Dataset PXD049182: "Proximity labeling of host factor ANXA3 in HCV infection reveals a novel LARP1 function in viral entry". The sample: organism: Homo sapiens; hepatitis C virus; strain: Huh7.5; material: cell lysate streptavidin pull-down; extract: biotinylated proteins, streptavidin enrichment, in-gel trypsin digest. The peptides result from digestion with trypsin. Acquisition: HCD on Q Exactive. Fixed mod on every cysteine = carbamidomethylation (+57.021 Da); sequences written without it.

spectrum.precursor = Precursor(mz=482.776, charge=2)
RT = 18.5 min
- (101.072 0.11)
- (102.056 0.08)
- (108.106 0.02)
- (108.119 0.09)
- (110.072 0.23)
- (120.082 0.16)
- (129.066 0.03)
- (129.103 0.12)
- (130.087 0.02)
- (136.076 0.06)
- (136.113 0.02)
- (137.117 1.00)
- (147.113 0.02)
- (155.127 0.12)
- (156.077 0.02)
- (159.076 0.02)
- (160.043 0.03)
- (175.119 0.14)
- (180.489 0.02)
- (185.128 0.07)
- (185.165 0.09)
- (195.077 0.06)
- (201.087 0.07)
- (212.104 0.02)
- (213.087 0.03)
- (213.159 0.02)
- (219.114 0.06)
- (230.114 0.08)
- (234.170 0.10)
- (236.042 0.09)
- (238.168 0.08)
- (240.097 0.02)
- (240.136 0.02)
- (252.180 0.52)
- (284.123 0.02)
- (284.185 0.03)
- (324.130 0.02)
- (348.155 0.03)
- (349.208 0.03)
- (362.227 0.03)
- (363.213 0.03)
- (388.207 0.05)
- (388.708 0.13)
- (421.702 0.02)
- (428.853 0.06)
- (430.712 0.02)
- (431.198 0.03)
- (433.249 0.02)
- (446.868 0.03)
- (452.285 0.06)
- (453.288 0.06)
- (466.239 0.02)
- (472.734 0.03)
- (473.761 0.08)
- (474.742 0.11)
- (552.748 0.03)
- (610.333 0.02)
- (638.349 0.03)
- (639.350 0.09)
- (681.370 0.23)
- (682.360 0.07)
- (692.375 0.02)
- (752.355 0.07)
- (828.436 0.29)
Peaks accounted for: 101.072 = imm(Q), 102.056 = imm(E), 120.082 = imm(F), 137.117 = y1-H2O, 155.127 = y1, 234.170 = y2-H2O, 252.180 = y2, 284.185 = b2, 348.155 = internal FAE, 362.227 = y3-H2O, 363.213 = y3-NH3, 610.333 = y5, 681.370 = y6, 828.436 = y7
Top hit: K[+8.0142]FAETQPK[+8.0142]
Est. probability: 0.99
Runners-up: nothing close
Theoretical neutral mass: 963.5360 Da
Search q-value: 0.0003
From protein: Elongation factor 1-gamma (EEF1G, P26641)
Measured neutral mass: 963.537 Da
Stretches of unproven order: E4-Q6